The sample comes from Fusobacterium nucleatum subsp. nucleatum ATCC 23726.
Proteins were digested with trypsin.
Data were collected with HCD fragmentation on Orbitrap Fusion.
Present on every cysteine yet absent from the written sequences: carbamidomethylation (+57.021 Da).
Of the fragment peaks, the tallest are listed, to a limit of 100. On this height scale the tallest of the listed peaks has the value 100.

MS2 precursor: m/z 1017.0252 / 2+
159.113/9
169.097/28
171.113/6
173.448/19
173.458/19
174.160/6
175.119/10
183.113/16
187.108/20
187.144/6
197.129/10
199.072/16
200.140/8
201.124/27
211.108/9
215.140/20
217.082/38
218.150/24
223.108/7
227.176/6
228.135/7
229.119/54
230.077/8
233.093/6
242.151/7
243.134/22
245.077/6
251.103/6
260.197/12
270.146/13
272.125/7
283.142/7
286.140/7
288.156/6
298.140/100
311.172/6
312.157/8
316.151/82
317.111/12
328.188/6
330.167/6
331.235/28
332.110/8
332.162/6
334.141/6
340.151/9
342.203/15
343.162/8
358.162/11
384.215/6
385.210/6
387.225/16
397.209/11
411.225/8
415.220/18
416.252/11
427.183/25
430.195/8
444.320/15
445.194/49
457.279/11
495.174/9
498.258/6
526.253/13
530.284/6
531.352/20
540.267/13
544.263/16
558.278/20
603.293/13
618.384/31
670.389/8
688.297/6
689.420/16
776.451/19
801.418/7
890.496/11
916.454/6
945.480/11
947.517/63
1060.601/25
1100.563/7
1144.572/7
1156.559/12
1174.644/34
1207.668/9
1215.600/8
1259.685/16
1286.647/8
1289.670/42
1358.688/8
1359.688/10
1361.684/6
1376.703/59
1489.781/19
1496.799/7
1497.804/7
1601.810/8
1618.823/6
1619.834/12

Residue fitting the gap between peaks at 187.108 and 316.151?
Taking the difference yields 129.043, in agreement with glutamate (E), residue mass 129.043.

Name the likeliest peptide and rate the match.
VSEVELSN(deam)NIGNSASSLLAK
Posterior probability: 95%

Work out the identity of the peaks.
159.113 [a2], 169.097 [b2-18], 171.113 [int(IG)], 187.108 [b2], 199.072 [int(SE-18)], 200.140 [y2-18], 201.124 [y2-17], 211.108 [int(EV-18)], 215.140 [int(EL-28)], 217.082 [int(SE)], 218.150 [y2], 227.176 [int(LL)], 228.135 [int(NI)], 229.119 [int(EV)], 230.077 [int(N(deam)N)], 243.134 [int(EL)], 288.156 [a3], 298.140 [b3-18], 312.157 [int(ELS-18)], 316.151 [b3], 317.111 [int(SN(deam)N)], 330.167 [int(ELS)], 331.235 [y3], 340.151 [int(EVE-18)], 342.203 [int(VEL)], 343.162 [int(N(deam)NI)], 358.162 [int(EVE)], 387.225 [a4], 397.209 [b4-18], 415.220 [b4], 430.195 [int(LSN(deam)N)], 444.320 [y4], 445.194 [int(SEVE)], 526.253 [b5-18], 531.352 [y5], 544.263 [b5], 618.384 [y6], 689.420 [y7], 776.451 [y8], 890.496 [y9], 947.517 [y10], 1060.601 [y11], 1174.644 [y12], 1289.670 [y13], 1358.688 [y14-18], 1359.688 [y14-17], 1376.703 [y14], 1489.781 [y15], 1601.810 [y16-17], 1618.823 [y16], 1619.834 [y16 M+1]